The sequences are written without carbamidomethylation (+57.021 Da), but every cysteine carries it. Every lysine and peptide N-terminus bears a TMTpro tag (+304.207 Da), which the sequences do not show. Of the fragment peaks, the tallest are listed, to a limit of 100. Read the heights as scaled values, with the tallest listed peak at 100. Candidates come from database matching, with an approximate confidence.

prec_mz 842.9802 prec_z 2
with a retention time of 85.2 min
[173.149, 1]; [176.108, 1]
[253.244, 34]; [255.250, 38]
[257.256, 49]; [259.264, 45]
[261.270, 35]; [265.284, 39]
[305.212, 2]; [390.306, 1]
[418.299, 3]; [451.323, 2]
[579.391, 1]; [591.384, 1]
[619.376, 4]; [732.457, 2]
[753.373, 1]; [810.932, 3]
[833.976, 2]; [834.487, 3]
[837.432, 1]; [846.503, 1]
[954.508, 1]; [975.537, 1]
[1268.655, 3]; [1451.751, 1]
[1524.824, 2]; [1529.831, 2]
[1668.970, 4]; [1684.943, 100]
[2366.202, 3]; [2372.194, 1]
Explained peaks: 451.32 y1, 619.38 b3, 732.46 b4, 846.50 b5, 975.54 b6, 591.38 a3, 833.98 p-18(2+)
Leading candidate: SQVINEMQK [high]
Chemical formula: C60[13C]14H127N15[15N]4O22S
Intensity explained: 3%
Cleavages seen: 5 of 8
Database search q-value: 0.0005
Neutral mass: 1683.946 Da
Residues whose order the peaks leave open: S1-V3, M7-Q8

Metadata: The sample under study is from Cricetulus griseus. Recorded for this sample: run type: fraction series; strain: CHO-K1 GS; material: cells; extract: tryptic peptides, high pH reversed-phase fraction; fraction: fraction 3. The peptides come from proteins digested with trypsin. What were the spectra measured on? timsTOF Pro.